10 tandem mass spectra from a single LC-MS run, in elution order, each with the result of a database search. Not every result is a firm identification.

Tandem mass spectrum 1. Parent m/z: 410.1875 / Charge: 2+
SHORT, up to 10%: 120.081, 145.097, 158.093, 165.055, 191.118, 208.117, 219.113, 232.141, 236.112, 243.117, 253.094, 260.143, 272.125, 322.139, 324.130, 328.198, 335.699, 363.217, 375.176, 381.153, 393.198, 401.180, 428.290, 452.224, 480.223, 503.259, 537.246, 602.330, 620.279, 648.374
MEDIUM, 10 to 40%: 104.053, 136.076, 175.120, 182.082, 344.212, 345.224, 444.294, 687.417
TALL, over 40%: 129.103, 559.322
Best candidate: DHAGVGTY (high)
Molecular formula: C35H50N10O13 | Residues whose order the peaks leave open: D1-H2
Peaks accounted for:
- y1, 182.082
- immonium Y, 136.076
- b2, 253.094
- b4, 381.153
- b6, 537.246
- b5, 480.223
- b3, 324.130
- y3-H2O, 322.139
- b7-H2O, 620.279
- a5, 452.224
- parent-H2O++, 401.180

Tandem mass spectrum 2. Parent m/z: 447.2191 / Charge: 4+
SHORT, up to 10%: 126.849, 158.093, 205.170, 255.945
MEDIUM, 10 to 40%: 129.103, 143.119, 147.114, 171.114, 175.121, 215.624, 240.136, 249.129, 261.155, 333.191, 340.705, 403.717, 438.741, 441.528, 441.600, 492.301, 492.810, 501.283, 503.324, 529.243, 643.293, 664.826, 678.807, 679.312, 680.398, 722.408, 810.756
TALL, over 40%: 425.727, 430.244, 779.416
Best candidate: NANTVYLDKVEAPASR with a calcium ion in place of two protons (+37.947 Da); the site is not settled (low)
Peaks accounted for:
- y4, 430.244
- y3, 333.191
- y4++, 215.624
- b11++, 643.293
- b12++ isotope, 679.312
- y5, 501.283
- b9++, 529.243
- b12++, 678.807
- APA internal, 240.136
- y1, 175.121
- a2, 158.093

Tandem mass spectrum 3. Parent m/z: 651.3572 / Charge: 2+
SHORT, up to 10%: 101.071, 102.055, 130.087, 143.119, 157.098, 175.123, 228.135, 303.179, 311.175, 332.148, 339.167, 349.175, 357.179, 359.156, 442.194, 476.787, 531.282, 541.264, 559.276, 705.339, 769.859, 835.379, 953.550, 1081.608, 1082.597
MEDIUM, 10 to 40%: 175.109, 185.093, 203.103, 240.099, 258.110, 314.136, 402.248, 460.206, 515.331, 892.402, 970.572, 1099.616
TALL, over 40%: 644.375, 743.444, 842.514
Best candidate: no confident match

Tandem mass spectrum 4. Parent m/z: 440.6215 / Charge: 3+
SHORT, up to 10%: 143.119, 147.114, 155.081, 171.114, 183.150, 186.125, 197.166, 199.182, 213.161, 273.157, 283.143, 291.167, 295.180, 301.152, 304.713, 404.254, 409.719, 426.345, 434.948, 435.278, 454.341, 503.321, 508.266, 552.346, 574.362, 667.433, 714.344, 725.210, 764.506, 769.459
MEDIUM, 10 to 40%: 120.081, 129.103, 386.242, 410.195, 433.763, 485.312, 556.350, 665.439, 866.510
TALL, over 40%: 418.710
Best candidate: unidentified

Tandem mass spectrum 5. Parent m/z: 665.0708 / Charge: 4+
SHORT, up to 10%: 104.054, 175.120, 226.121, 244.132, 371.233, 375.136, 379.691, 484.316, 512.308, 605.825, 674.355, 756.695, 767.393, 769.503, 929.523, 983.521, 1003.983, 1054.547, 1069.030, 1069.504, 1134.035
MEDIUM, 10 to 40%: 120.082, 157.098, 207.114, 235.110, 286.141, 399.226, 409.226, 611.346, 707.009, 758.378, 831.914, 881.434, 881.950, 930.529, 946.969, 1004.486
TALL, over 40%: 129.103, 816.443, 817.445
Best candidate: no peptide assigned

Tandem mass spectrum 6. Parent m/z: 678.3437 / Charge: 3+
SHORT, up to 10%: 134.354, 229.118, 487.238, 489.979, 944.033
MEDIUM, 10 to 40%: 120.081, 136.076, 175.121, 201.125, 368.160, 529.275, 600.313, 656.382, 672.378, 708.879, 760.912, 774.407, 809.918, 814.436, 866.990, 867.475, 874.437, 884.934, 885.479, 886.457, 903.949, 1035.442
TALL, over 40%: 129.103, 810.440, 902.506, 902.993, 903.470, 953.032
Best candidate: DLGEAMPGLEIATIAPEQR plus a sodium ion in place of a proton (+21.982 Da), site not determined (high)
Peaks accounted for:
- y8-H2O, 867.475
- a2, 201.125
- y4, 529.275
- y5, 600.313
- b10, 1035.442
- y15++, 809.918
- y16++, 874.437
- y1, 175.121
- y13++, 708.879
- y8, 885.479
- y7, 814.436
- y14++, 774.407
- b2, 229.118

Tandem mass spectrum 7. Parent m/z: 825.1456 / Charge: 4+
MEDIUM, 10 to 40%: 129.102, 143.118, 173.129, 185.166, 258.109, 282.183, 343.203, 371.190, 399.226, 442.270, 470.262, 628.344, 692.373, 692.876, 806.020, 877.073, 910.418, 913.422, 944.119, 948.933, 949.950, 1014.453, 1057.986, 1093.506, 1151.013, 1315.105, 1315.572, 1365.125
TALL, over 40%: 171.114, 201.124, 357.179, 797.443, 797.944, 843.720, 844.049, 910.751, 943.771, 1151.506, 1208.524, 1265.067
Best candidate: unassigned

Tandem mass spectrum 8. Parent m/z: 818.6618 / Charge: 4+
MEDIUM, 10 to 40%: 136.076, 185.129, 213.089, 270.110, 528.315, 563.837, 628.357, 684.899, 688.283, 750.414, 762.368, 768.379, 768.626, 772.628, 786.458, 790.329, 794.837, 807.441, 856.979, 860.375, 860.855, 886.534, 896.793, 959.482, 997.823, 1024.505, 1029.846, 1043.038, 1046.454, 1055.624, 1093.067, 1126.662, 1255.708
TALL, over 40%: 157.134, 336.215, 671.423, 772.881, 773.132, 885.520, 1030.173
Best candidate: ALPDGMGFNALTGEYVNMIEAGIVDPAKVTR with a sodium ion in place of a proton (+21.982 Da); the site is not settled (low)
Peaks accounted for:
- a2, 157.134
- y6, 671.423
- y29+++ isotope, 1030.173
- y8, 885.520
- y6++, 336.215
- y10, 1055.624
- y7, 786.458
- b2, 185.129
- y15++, 807.441
- y29++++, 772.628
- y12++, 628.357
- y12, 1255.708
- y29+++, 1029.846
- y13++, 684.899
- y11++, 563.837
- y11, 1126.662
- y10++, 528.315
- DP internal, 213.089
- immonium Y, 136.076
- y14++, 750.414
- y16++, 856.979

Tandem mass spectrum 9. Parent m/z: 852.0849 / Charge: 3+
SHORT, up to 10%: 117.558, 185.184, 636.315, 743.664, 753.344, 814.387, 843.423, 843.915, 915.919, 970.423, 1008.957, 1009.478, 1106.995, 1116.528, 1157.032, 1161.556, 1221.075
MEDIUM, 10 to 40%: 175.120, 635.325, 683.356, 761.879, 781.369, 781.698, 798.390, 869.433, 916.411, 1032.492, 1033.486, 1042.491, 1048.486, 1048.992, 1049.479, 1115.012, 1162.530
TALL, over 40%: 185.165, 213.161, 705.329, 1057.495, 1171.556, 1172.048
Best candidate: IVIDPSVGALGYGIEYAYSIMER with a potassium ion in place of a proton (+37.956 Da) (unlocalised) (high)
Peaks accounted for:
- y19++, 1057.495
- a2, 185.165
- y21++ isotope, 1172.048
- b2, 213.161
- y21++, 1171.556
- y20++, 1115.012
- y19-NH3++, 1048.992
- y1, 175.120
- y8 isotope, 1033.486
- y19-H2O++, 1048.486
- y6-NH3, 781.369
- y8, 1032.492
- y5, 635.325
- y6, 798.390
- y7, 869.433
- y22++, 1221.075
- y18++, 1008.957
- y16++, 915.919

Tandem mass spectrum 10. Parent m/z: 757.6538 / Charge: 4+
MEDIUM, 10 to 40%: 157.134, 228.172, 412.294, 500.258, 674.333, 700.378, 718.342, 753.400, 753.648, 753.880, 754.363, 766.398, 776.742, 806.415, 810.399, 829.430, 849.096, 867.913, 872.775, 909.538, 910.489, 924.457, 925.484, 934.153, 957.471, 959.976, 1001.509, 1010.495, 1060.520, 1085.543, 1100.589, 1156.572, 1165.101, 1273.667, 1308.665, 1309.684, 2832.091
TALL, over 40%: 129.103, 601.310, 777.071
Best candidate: no confident match

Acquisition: Sample origin: Desulfofundulus sp. TPOSR. The sample: strain: TPOSR (DSM 110707); genome: GCF_011393055.1; material: cells; treatment: lactate (20 mM) as electron donor; time: mid-exponential phase. Proteins were digested with trypsin. The spectra come from Orbitrap Exploris 480, and fragmentation was by HCD.